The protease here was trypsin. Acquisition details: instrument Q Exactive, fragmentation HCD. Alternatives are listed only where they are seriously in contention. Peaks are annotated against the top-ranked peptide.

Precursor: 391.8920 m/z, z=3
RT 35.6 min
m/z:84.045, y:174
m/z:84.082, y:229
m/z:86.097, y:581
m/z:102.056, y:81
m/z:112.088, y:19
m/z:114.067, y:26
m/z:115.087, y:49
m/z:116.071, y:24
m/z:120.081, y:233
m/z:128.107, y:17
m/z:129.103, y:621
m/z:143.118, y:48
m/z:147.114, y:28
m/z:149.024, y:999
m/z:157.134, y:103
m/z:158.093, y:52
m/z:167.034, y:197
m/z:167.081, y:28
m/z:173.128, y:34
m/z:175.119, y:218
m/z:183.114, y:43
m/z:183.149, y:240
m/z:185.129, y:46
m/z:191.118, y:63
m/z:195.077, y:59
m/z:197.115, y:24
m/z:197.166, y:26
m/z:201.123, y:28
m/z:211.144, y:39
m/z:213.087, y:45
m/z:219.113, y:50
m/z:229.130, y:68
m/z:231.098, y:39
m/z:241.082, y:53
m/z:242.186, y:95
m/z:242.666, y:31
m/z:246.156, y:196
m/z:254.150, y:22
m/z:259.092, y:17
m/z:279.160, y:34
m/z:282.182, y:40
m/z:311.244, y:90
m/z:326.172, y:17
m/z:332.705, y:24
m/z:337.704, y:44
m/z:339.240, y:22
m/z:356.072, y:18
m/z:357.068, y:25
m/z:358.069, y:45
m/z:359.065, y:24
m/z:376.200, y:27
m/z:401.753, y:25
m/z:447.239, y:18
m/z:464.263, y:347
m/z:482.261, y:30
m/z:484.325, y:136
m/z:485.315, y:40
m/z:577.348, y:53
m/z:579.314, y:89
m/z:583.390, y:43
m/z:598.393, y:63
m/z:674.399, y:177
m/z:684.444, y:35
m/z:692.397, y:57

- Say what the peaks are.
  y1+ 175.119
y2+ 246.156
y3++ 197.115
y4+ 464.263
y5+ 577.348
y6+ 674.399
y6++ 337.704
y7++ 401.753
b2+ 259.092
y1-NH3+ 158.093
y2-NH3+ 229.130
y3-NH3+ 376.200
y4-NH3+ 447.239
b2-H2O+ 241.082
b4-H2O+ 482.261
b5-H2O+ 579.314
b6-H2O+ 692.397
a1+ 102.056
a2+ 231.098
PIA internal 282.182
LKP internal 339.240
immonium E-H2O 84.045
immonium K-NH3 84.082
immonium L/I 86.097
immonium R-NH3 112.088
immonium F 120.081

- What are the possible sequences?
  EELKPIAFAR (confidence 99%)

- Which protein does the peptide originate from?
  Lipoamide acyltransferase component of branched-chain alpha-keto acid dehydrogenase complex, mitochondrial (DBT, P11182), residues 292 to 301.

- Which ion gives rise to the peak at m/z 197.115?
  That peak, m/z 197.115, is y3++: the last 3 residues (FAR), charge 2+.

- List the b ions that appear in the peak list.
  b2.

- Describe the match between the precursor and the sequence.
  A theoretical m/z of 391.8924 puts the error at -1.0 ppm.